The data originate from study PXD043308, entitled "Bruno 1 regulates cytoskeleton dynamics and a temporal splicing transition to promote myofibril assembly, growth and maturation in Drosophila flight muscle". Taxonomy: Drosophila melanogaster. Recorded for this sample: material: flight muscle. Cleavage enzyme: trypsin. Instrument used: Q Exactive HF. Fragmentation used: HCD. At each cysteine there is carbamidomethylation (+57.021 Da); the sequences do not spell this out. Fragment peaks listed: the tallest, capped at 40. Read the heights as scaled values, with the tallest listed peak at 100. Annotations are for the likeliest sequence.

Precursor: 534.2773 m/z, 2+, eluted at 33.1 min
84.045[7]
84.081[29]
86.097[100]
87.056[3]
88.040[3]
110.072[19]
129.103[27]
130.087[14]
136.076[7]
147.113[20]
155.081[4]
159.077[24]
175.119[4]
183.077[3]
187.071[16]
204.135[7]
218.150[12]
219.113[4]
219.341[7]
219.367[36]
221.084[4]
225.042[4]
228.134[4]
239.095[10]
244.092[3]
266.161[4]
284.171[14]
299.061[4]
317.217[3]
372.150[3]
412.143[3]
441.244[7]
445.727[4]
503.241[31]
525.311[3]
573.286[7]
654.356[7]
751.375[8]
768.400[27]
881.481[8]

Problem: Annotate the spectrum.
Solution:
y1 +K: 147.113
y2 +H: 284.171
y4 +QL: 525.311
y5 +E: 654.356
y6 +N: 768.400
y7 +I: 881.481
y7 2+: 441.244
b2 +DA: 187.071
y1-H2O: 129.103
y1-NH3: 130.087
y2-H2O: 266.161
y6-NH3: 751.375
a1: 88.040
a2: 159.077
internal-IN: 228.134
internal-NE: 244.092
internal-NEQ: 372.150
imm(E-H2O): 84.045
imm(K-NH3): 84.081
imm(L/I): 86.097
imm(N): 87.056
imm(H): 110.072

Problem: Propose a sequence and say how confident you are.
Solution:
* DAINEQLHK, 99%

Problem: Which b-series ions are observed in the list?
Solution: b2.

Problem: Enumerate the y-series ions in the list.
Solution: y1, y2, y4, y5, y6 and y7.

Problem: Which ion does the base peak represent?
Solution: m/z 86.097 = imm(L/I); the immonium ion of leucine or isoleucine.

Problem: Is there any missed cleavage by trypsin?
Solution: There are none.